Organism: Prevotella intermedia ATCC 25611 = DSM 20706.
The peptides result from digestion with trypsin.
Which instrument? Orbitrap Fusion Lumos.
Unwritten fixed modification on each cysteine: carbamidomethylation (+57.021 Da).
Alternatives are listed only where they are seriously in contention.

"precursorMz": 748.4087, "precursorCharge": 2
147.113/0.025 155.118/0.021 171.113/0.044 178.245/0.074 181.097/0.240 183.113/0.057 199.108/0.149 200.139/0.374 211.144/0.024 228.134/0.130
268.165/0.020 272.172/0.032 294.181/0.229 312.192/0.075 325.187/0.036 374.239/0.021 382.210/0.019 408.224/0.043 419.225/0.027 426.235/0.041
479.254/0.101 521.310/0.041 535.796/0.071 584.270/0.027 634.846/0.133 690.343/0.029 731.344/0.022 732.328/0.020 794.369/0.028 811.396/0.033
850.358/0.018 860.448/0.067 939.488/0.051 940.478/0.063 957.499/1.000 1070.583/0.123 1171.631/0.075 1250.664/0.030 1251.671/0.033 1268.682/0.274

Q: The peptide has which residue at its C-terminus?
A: Lysine (K).

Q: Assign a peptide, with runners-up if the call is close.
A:
1. NLPTLPIGNSDNLK | confident, 99%

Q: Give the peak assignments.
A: {"147.11": "y1", "374.24": "y3", "690.34": "y6", "860.45": "y8", "957.50": "y9", "479.25": "y9²⁺", "1070.58": "y10", "535.80": "y10²⁺", "1171.63": "y11", "1268.68": "y12", "634.85": "y12²⁺", "228.13": "b2", "325.19": "b3", "426.24": "b4", "939.49": "y9-H2O", "940.48": "y9-NH3", "1250.66": "y12-H2O", "408.22": "b4-H2O", "521.31": "b5-H2O", "200.14": "a2", "171.11": "int. IG", "181.10": "int. PT-H2O", "199.11": "int. PT", "211.14": "int. LP", "268.17": "int. PIG", "294.18": "int. LPT-H2O", "312.19": "int. LPT", "382.21": "int. PIGN", "584.27": "int. PIGNSD", "1251.67": "y12-H2O 13C"}